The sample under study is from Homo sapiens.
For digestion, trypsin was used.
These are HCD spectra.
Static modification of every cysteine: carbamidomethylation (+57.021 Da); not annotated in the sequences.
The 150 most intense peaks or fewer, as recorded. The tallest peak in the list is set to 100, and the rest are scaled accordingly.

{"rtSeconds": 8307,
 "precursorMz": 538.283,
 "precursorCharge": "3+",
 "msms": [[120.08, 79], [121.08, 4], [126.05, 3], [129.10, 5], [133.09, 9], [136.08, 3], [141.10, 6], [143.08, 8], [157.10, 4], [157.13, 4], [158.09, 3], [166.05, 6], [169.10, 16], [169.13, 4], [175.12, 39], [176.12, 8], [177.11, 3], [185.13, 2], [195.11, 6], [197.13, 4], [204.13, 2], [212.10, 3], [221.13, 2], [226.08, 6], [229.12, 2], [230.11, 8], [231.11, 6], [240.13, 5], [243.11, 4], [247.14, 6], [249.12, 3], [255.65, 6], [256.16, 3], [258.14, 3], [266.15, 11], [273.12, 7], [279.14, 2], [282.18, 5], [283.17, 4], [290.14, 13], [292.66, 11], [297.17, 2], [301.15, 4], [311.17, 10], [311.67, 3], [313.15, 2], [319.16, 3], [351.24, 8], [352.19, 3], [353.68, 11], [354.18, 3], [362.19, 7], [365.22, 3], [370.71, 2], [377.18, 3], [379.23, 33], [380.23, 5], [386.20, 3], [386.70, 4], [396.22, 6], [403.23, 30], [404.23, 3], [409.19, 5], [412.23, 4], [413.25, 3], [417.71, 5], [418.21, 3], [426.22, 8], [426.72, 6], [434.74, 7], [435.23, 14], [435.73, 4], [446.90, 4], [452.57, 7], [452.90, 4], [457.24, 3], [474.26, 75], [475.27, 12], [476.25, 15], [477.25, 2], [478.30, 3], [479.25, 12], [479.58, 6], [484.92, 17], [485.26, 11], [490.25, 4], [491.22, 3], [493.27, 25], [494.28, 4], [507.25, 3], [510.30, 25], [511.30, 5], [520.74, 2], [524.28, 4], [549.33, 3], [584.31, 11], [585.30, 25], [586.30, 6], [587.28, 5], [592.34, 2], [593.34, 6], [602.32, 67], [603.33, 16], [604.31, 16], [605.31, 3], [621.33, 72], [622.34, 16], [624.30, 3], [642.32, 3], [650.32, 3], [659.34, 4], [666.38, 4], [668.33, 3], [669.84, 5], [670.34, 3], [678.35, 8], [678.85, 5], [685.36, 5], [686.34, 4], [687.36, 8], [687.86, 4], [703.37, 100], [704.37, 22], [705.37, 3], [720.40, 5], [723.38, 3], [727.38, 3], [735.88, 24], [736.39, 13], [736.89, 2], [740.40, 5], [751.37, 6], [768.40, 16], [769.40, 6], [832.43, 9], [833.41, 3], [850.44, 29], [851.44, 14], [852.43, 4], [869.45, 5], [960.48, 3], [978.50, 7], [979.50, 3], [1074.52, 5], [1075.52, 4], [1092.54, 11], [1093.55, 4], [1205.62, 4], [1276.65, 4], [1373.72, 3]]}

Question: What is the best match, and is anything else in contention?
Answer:
* [+43.0058]-VPPAINQFTQALDR - 99%

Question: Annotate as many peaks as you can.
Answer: 175.12 -> y(1), 290.14 -> y(2), 403.23 -> y(3), 474.26 -> y(4), 602.32 -> y(5), 703.37 -> y(6), 352.19 -> y(6)^2, 850.44 -> y(7), 978.50 -> y(8), 1092.54 -> y(9), 1205.62 -> y(10), 1276.65 -> y(11), 426.22 -> y(11)^3, 1373.72 -> y(12), 687.36 -> y(12)^2, 735.88 -> y(13)^2, 143.08 -> b(1), 240.13 -> b(2), 158.09 -> y(1)-17, 273.12 -> y(2)-17, 386.20 -> y(3)-17, 457.24 -> y(4)-17, 584.31 -> y(5)-18, 585.30 -> y(5)-17, 292.66 -> y(5)-18^2, 685.36 -> y(6)-18, 686.34 -> y(6)-17, 832.43 -> y(7)-18, 833.41 -> y(7)-17, 960.48 -> y(8)-18, 1074.52 -> y(9)-18, 678.35 -> y(12)-18^2, 727.38 -> y(13)-17^2, 141.10 -> PA-28 internal, 157.13 -> AI-28 internal, 169.10 -> PA internal, 185.13 -> AI internal, 195.11 -> PP internal, 212.10 -> TQ-18 internal, 221.13 -> FT-28 internal, 229.12 -> LD internal, 230.11 -> TQ internal, 231.11 -> FT-18 internal, 243.11 -> NQ internal, 249.12 -> FT internal, 266.15 -> PPA internal, 282.18 -> PAI internal, 301.15 -> TQA internal, 377.18 -> QFT internal, 379.23 -> PPAI internal, 396.22 -> PAIN internal, 491.22 -> NQFT internal, 493.27 -> PPAIN internal, 524.28 -> PAINQ internal, 621.33 -> PPAINQ internal, 120.08 -> immonium F, 121.08 -> immonium F+i, 176.12 -> y(1)+i, 380.23 -> PPAI internal+i, 404.23 -> y(3)+i, 475.27 -> y(4)+i, 494.28 -> PPAIN internal+i, 586.30 -> y(5)-17+i, 603.33 -> y(5)+i, 622.34 -> PPAINQ internal+i, 678.85 -> y(12)-18^2+i, 687.86 -> y(12)^2+i, 704.37 -> y(6)+i, 705.37 -> y(6)+2i, 736.39 -> y(13)^2+i, 736.89 -> y(13)^2+2i, 851.44 -> y(7)+i, 979.50 -> y(8)+i, 1075.52 -> y(9)-18+i, 1093.55 -> y(9)+i